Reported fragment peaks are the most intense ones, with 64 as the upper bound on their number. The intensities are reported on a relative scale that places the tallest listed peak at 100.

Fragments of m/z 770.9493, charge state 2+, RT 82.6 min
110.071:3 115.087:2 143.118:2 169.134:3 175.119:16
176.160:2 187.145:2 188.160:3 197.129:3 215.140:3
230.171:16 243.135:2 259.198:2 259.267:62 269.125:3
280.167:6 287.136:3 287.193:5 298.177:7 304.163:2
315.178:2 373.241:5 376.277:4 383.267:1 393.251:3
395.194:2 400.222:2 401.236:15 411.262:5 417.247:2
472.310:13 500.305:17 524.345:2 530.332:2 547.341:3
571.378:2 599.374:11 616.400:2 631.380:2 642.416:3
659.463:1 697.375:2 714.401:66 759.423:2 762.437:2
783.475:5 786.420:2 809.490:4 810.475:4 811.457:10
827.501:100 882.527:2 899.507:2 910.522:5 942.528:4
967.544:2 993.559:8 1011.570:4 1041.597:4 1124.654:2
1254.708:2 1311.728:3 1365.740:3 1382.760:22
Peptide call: [TMT6plex]-GNVVDPVTLIER
Conf.: 0.99
Other possibilities: n/a
PTMs: a TMT 6/10/11-plex tag on the N-terminus
Precursor error: +1.1 ppm
Share of listed intensity explained: 73%
Source protein: Methionine--tRNA ligase (metG, P37465)
Protein positions: 317-328
Precursor neutral mass: 1539.884 Da
Residues the ladder does not order: none
Peak assignments:
175.119 y1
304.163 y2
417.247 y3
530.332 y4
631.380 y5
827.501 y7
942.528 y8
1041.597 y9
1254.708 y11
287.193 b1
401.236 b2
500.305 b3
599.374 b4
714.401 b5
811.457 b6
910.522 b7
1011.570 b8
1124.654 b9
287.136 y2-NH3
400.222 y3-NH3
809.490 y7-H2O
810.475 y7-NH3
697.375 b5-NH3
993.559 b8-H2O
259.198 a1
373.241 a2
472.310 a3
571.378 a4
882.527 a7
762.437 parent-NH3²⁺
169.134 internal PV-CO
187.145 internal TL-CO
197.129 internal PV
215.140 internal TL
243.135 internal IE
280.167 internal PVT-H2O
298.177 internal PVT
411.262 internal PVTL
524.345 internal PVTLI
230.171 whole tag

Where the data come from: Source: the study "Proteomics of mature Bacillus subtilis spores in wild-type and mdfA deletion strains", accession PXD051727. Sampled organism(s): Bacillus subtilis PY79. Experimental condition: strain: PY79; material: mature spores; extract: high pH reversed-phase peptide fraction; fraction: 3. Enzymatic digestion was performed using trypsin. MS instrument: Orbitrap Fusion.